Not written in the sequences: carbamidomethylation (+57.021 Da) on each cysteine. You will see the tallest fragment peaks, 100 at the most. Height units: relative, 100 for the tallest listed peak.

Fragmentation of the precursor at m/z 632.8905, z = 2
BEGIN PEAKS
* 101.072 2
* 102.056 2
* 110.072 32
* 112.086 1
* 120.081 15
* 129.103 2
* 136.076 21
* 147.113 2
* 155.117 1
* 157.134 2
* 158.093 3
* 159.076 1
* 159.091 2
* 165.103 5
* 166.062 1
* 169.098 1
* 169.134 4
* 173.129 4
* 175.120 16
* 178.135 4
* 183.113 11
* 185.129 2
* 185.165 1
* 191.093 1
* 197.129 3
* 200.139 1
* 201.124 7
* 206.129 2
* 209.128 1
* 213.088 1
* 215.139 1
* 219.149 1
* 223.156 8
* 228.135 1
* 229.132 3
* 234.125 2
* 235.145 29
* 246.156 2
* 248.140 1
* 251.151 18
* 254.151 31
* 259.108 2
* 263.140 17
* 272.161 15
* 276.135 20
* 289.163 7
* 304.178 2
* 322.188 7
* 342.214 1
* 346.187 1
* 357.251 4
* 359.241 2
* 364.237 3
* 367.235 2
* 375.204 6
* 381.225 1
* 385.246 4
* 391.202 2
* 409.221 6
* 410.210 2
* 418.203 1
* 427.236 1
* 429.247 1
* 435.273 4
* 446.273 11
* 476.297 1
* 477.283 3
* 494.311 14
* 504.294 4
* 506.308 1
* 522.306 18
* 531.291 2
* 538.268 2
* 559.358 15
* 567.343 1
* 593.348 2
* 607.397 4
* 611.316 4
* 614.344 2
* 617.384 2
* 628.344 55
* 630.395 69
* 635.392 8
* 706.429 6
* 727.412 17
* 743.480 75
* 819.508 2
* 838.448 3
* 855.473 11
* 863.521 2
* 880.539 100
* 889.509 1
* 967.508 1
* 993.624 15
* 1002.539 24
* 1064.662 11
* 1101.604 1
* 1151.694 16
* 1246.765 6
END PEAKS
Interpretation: LSALHLAISLAR [0.99]
Share of listed intensity explained: 64% | Backbone bonds with an ion: 11 of 11 | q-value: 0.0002 | Protein: Formaldehyde dismutase (fdm1, A0ABY3YVS7) | Location: 295-306
Fragment ions:
immonium H 110.07
immonium R-NH3 112.09
internal AL-CO 157.13
y1-NH3 158.09
internal SA 159.08
a2 173.13
y1 175.12
b2-H2O 183.11
internal AL 185.13
b2 201.12
internal LH-CO 223.16
y2-NH3 229.13
y2 246.16
internal LH 251.15
b3-H2O 254.15
b3 272.16
internal ALH 322.19
y3-NH3 342.21
a4 357.25
y3 359.24
internal LHL 364.24
b4-H2O 367.24
b4 385.25
internal SALH 409.22
y4-NH3 429.25
internal ALHL 435.27
y4 446.27
a5 494.31
b5-H2O 504.29
b5 522.31
y5 559.36
y11-H2O^2+ 567.34
a6 607.40
b6-H2O 617.38
y6 630.40
b6 635.39
b7 706.43
y7 743.48
b8 819.51
y8-NH3 863.52
y8 880.54
y9 993.62
y10 1064.66
y11 1151.69

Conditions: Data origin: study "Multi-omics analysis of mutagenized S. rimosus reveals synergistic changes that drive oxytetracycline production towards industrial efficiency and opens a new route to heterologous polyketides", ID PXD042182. Sample source (organism): Streptomyces rimosus subsp. rimosus. Experimental condition: material: cells. Protease: trypsin. Data were collected on Q Exactive HF. Fragments with a clear isotope pattern were recalculated as singly charged ions.